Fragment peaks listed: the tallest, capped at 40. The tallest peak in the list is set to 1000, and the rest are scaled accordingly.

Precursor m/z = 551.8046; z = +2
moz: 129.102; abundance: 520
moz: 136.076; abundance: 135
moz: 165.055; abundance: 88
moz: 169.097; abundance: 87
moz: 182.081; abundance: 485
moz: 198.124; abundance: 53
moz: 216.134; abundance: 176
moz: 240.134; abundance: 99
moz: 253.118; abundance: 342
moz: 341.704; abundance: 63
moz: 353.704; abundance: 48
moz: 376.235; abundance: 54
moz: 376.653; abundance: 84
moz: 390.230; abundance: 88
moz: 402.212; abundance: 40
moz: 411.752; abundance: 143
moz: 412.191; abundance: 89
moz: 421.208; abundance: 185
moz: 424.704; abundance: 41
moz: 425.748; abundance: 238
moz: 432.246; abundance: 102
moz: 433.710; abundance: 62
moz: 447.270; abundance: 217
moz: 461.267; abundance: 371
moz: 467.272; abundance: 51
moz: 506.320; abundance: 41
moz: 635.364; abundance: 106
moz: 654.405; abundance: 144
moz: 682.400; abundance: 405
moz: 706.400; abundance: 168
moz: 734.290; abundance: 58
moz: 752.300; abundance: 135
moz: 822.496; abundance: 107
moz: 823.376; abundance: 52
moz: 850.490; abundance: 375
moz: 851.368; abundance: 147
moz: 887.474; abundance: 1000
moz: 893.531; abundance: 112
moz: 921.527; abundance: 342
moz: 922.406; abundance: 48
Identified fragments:
182.081	y1 +Y
253.118	y2 +A
421.208	y4 +PA
887.474	y8
216.134	b2 +SK
682.400	b6
341.704	b6 2+
390.230	b7 2+ +P
850.490	b8 +A
425.748	b8 2+
921.527	b9 +A
461.267	b9 2+
198.124	b2-H2O
654.405	a6
822.496	a8
893.531	a9
169.097	int. PA
240.134	int. PAA
467.272	int. PRNV
635.364	int. PRNVPA
136.076	imm(Y)
Candidates, best first:
1. SKPRNVPAAY - almost certain, 99%
Elemental formula: C49H79N15O14
Error: +1.4 ppm
Explained intensity: 70%
Cleavages seen: 5 of 9
Source protein: Cation-dependent mannose-6-phosphate receptor (M6PR, P20645)
Residues whose order the peaks leave open: S1-K2, P3-V6

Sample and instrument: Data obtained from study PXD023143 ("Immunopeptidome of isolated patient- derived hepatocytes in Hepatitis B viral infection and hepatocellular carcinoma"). Sample from Homo sapiens. Experimental condition: extract: HLA-I bound peptides (immunoprecipitation). The peptides went into the measurement without being digested by a protease. The mass spectrometer used was Orbitrap Fusion Lumos, with HCD as the fragmentation method.